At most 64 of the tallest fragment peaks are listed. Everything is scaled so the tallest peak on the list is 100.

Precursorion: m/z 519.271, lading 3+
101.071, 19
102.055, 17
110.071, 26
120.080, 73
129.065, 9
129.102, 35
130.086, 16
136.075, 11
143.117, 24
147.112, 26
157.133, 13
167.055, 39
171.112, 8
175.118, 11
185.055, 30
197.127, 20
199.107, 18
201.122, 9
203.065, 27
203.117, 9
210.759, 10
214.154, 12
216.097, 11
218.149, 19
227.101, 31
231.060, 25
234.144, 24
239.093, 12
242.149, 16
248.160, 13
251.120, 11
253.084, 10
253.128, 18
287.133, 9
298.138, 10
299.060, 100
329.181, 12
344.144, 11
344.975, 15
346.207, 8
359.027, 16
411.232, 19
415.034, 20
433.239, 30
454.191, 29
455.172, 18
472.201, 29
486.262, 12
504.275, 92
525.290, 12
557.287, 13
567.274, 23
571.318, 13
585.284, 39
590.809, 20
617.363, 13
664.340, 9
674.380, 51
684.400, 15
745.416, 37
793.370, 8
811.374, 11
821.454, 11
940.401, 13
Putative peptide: QIDDLPEAGIASQAK [0.99]
Modified residues: none; Molecular formula: C66H110N18O25; Calculated monoisotopic mass: 1554.7890 Da; Share of listed intensity explained: 46%; Bonds covered: 11 of 14; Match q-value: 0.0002; Protein: Uncharacterized protein LOC116287130 isoform X1 (LOC116287130, A0A6P8HAV6)
Fragment matches: 147.112 y_1, 218.149 y_2, 346.207 y_3, 433.239 y_4, 504.275 y_5, 617.363 y_6, 674.380 y_7, 745.416 y_8, 486.262 y_10^2, 242.149 b_2, 472.201 b_4, 585.284 b_5, 811.374 b_7, 129.102 y_1-H2O, 130.086 y_1-NH3, 201.122 y_2-NH3, 454.191 b_4-H2O, 455.172 b_4-NH3, 567.274 b_5-H2O, 793.370 b_7-H2O, 101.071 a_1, 214.154 a_2, 329.181 a_3, 557.287 a_5, 287.133 internal ASQ, 298.138 internal PEA, 344.144 internal IDD, 102.055 E immonium

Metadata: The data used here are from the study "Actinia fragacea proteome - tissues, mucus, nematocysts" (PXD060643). In terms of species, the sample is from Actinia fragacea. Proteins were proteolysed with trypsin. Tandem mass spectra were obtained on Q Exactive HF.